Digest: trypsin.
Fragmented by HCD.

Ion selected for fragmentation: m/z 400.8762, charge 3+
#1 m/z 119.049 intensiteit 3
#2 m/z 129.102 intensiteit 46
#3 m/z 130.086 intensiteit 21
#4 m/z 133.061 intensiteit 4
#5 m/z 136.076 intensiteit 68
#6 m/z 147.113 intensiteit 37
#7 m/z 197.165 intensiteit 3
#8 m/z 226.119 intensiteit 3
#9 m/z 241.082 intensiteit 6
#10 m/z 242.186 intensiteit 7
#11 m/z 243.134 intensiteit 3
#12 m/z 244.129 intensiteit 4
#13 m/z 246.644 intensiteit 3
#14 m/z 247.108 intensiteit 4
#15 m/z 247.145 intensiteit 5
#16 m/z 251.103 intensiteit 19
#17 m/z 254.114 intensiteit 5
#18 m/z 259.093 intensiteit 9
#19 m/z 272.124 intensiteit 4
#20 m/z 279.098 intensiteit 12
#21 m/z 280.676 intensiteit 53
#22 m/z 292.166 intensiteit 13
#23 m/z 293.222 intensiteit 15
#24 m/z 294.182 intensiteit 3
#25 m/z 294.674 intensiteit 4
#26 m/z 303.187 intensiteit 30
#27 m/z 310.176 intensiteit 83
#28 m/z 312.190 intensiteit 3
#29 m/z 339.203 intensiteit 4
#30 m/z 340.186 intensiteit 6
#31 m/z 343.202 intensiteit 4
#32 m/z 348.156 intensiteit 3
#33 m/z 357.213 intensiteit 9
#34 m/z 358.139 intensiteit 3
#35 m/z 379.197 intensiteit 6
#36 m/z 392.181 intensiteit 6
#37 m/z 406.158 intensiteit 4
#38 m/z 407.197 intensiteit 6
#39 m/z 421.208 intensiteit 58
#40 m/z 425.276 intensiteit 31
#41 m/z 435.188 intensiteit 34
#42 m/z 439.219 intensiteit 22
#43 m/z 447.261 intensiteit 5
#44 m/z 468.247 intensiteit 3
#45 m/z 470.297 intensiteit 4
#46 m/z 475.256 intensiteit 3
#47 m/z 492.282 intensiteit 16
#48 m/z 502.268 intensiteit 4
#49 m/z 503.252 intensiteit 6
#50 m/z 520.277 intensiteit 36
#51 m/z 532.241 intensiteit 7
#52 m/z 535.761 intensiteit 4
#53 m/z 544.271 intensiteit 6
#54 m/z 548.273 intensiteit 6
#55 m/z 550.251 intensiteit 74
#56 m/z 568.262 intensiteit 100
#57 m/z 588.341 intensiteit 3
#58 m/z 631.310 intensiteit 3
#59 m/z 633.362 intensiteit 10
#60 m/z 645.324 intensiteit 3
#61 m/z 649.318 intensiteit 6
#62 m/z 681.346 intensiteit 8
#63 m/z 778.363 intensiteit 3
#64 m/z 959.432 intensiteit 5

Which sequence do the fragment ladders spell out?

With a charge of 3+, the precursor at m/z 400.8762 amounts to 1199.607 Da as a neutral molecule.

Series: y; read from: C-terminus; start: water plus a proton (19.018):
y1 147.113: +128.095 = K
y2 310.176: +163.063 = Y
y3 439.219: +129.043 = E
y4 568.262: +129.043 = E
y5 681.346: +113.084 = L/I
y7 959.432: +278.086 = a gap that could be D + Y, or M + M(+15.99)
From the final y ion to the whole peptide (MH+): 241.18 = a gap that could be K + L/I

b-ion series, N-terminus onward, starting at 1.007 (a proton):
b2 242.186: +241.179 = a gap that could be K + L/I
b3 357.213: +115.027 = D
b4 520.277: +163.064 = Y
b5 633.362: +113.085 = L/I

What the steps support is {241.179}DYLEEYK; they leave the rest open. Leu and Ile weigh the same, so both are written L.

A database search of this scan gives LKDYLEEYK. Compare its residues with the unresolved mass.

Gap 241.179 -> LK (241.179)
Calculated mass 1199.607 Da; observed 1199.607 Da.

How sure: 99%
Peaks accounted for: 147.11 = y1+, 310.18 = y2+, 439.22 = y3+, 568.26 = y4+, 681.35 = y5+, 959.43 = y7+, 544.27 = y8++, 242.19 = b2+, 357.21 = b3+, 520.28 = b4+, 633.36 = b5+, 129.10 = y1-H2O+, 130.09 = y1-NH3+, 292.17 = y2-H2O+, 421.21 = y3-H2O+, 550.25 = y4-H2O+, 535.76 = y8-NH3++, 339.20 = b3-H2O+, 340.19 = b3-NH3+, 502.27 = b4-H2O+, 503.25 = b4-NH3+, 492.28 = a4+, 241.08 = internal EE-H2O, 243.13 = internal LE, 244.13 = internal KD, 251.10 = internal DY-CO, 259.09 = internal EE, 279.10 = internal DY, 392.18 = internal DYL, 136.08 = imm. Y